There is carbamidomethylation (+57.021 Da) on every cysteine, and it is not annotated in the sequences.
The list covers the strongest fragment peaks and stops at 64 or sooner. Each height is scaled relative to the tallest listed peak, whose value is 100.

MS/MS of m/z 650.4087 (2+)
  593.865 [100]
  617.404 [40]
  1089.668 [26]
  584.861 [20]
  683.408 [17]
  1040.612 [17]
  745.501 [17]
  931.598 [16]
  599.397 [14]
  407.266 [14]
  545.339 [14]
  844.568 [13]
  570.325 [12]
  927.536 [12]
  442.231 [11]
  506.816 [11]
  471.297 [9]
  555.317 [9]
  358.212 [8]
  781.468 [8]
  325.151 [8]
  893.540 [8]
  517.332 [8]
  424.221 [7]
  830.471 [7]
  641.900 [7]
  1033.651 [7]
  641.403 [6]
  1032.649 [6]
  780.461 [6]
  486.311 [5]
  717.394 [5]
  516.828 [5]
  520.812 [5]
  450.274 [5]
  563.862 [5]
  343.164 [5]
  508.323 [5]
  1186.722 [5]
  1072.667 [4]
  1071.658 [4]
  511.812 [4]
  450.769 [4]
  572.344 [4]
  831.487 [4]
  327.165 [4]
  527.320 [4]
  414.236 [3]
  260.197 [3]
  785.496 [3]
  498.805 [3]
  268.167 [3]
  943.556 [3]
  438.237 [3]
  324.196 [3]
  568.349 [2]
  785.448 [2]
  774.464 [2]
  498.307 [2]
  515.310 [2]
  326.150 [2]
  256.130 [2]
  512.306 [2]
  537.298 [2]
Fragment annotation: 256.130 is internal PGT, 260.197 is y2, 268.167 is b3, 343.164 is internal PGTS, 358.212 is internal PIF, 407.266 is y3, 438.237 is b5-H2O, 442.231 is internal PGTSV, 471.297 is internal PIFL, 486.311 is internal KPIF, 516.828 is y9^2, 520.812 is b10^2, 527.320 is a6, 545.339 is y10^2, 555.317 is b6, 568.349 is b11-H2O^2, 570.325 is internal PGTSVK, 584.861 is y11-H2O^2, 593.865 is y11^2, 617.404 is y5, 641.403 is prec-H2O^2, 641.900 is prec-NH3^2, 683.408 is b7, 745.501 is y6, 780.461 is b8, 844.568 is y7, 893.540 is b9, 931.598 is y8, 1032.649 is y9, 1033.651 is y9 13C, 1040.612 is b10, 1071.658 is y10-H2O, 1072.667 is y10-H2O 13C, 1089.668 is y10, 1186.722 is y11
Rank 1: LPGTSVKPIFLK
Estimated probability: 0.99
Competing matches: -
Calculated monoisotopic mass: 1298.7962 Da
Precursor error: +5.1 ppm
Explained intensity: 75%
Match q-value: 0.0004
Neutral mass: 1298.803 Da
Residues whose order the peaks leave open: L11-K12

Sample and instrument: The biological material was derived from Adineta vaga. The enzyme used for digestion was trypsin. Spectrometer: timsTOF Pro.